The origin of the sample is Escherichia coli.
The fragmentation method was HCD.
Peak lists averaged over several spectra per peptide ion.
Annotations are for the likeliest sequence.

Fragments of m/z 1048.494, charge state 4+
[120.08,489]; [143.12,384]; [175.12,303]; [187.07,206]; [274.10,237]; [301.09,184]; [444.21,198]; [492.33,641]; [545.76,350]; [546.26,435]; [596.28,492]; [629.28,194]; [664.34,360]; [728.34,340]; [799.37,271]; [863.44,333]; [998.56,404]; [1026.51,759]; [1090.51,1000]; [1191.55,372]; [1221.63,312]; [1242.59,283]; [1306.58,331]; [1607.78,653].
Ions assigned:
175.12: y1
728.34: y6
799.37: y7
1090.51: y10
545.76: y10++
1191.55: y11
596.28: y11++
1306.58: y12
444.21: b5
629.28: b8
1221.63: b13
664.34: y6-CH4SO
1026.51: y10-CH4SO
1242.59: y12-CH4SO
546.26: b12-NH3++
143.12: a2
187.07: int GE
274.10: int SGE
120.08: Imm-F
Match: VASGEAGGITQHIGAYHVETEN[+0.9840]GMITFLDTPGHAAFTSM[+15.9949]R, probability 60%